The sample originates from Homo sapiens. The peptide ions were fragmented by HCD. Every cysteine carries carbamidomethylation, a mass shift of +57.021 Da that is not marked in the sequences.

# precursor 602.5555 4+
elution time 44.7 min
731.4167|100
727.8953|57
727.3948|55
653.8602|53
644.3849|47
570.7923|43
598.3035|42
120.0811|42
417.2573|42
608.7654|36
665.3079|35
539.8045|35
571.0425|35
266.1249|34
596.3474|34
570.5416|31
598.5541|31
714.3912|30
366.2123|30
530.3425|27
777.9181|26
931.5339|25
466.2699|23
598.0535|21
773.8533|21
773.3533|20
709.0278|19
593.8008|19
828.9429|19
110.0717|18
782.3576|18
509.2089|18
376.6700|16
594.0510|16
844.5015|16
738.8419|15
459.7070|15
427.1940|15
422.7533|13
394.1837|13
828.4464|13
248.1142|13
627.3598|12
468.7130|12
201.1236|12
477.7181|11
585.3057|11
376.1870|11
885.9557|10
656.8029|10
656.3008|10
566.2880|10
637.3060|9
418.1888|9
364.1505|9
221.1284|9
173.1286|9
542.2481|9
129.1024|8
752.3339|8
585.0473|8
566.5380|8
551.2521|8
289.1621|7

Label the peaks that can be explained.
immonium H 110.07, immonium F 120.08, y1-H2O 129.10, int SI-CO 173.13, int SI 201.12, b3-H2O 248.11, b3 266.12, int TFD 364.15, y6++ 366.21, int FDL 376.19, b7++ 376.67, b4 394.18, y3 417.26, b8-H2O++ 418.19, y7++ 422.75, b8++ 427.19, y8++ 466.27, b9-H2O++ 468.71, b9++ 477.72, b5 509.21, y4 530.34, y9++ 539.80, b10-H2O++ 542.25, b10++ 551.25, y19++++ 570.54, y19++++ isotope 570.79, y19++++ 2nd isotope 571.04, y10++ 596.35, prec-H2O++++ 598.05, prec-NH3++++ 598.30, prec-NH3++++ isotope 598.55, b11++ 608.77, y5-NH3 627.36, b6 637.31, y5 644.38, y11++ 653.86, b12-H2O++ 656.30, b12-H2O++ isotope 656.80, b12++ 665.31, y6-NH3 714.39, y12++ 727.39, y12++ isotope 727.90, y6 731.42, b13++ 738.84, b7 752.33, b14-H2O++ 773.35, b14-H2O++ isotope 773.85, y13++ 777.92, b14++ 782.36, y14++ 828.45, y14++ isotope 828.94, y7 844.50, y15++ 885.96, y8 931.53

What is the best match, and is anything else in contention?
AGHQDKDTTFDLFSISNINRK
Posterior probability: 99%